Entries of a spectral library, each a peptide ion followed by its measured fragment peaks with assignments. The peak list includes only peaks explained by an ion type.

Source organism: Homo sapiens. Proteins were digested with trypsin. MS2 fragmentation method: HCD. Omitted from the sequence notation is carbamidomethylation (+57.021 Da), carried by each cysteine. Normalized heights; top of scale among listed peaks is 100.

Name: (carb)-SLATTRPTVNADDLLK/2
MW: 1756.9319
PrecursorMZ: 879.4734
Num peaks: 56
129.102 22 y(1)-H2O
130.086 22 y(1)-NH3
131.045 2 b(1)
147.113 41 y(1)
158.093 2 internal NA-CO
173.129 4 internal TV-CO
186.087 3 internal NA
201.124 6 internal TV
226.119 24 b(2)-H2O
229.119 3 internal DL
242.187 5 y(2)-H2O
244.129 14 b(2)
260.197 39 y(2)
302.098 6 internal ADD
315.167 19 b(3)
344.145 3 internal DDL
373.281 15 y(3)
398.204 3 b(4)-H2O
412.220 2 internal PTVN
416.141 9 internal NADD
416.214 5 b(4)
488.308 13 y(4)
499.251 5 b(5)-H2O
543.293 2 y(10)^2
578.309 3 b(11)^2
598.282 2 internal PTVNAD
603.337 3 y(5)
673.363 16 b(6)
684.331 3 b(13)-H2O^2
770.420 3 b(7)
788.422 3 y(7)
870.476 3 prec-H2O^2
870.964 8 prec-NH3^2
871.463 9 b(8)
942.537 5 a(9)
970.534 13 b(9)
1084.575 9 b(10)
1085.583 14 y(10)
1127.615 3 a(11)
1155.612 4 b(11)
1224.658 2 y(11)-NH3
1253.615 2 b(12)-NH3
1270.640 20 b(12)
1367.647 2 b(13)-H2O
1368.637 13 b(13)-NH3
1385.666 100 b(13)
1426.754 2 y(13)-NH3
1443.778 4 y(13)
1470.748 2 a(14)
1471.761 2 a(14) M+1
1481.724 6 b(14)-NH3
1498.750 25 b(14)
1514.818 2 y(14)
1583.839 12 a(15)
1594.809 3 b(15)-NH3
1611.834 13 b(15)
How sure: 0.99

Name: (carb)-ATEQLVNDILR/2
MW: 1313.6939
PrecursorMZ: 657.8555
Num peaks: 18
158.092 8 y(1)-NH3
175.119 43 y(1)
198.087 26 b(2)-H2O
216.098 24 b(2)
271.177 12 y(2)-NH3
288.203 22 y(2)
327.130 18 b(3)-H2O
341.144 9 internal TEQ-H2O
345.140 13 b(3)
359.157 26 internal TEQ
401.287 28 y(3)
630.358 71 y(5)
729.425 94 y(6)
842.511 100 y(7)
953.542 22 y(8)-NH3
970.565 64 y(8)
1099.611 21 y(9)
1200.669 8 y(10)
How sure: 0.99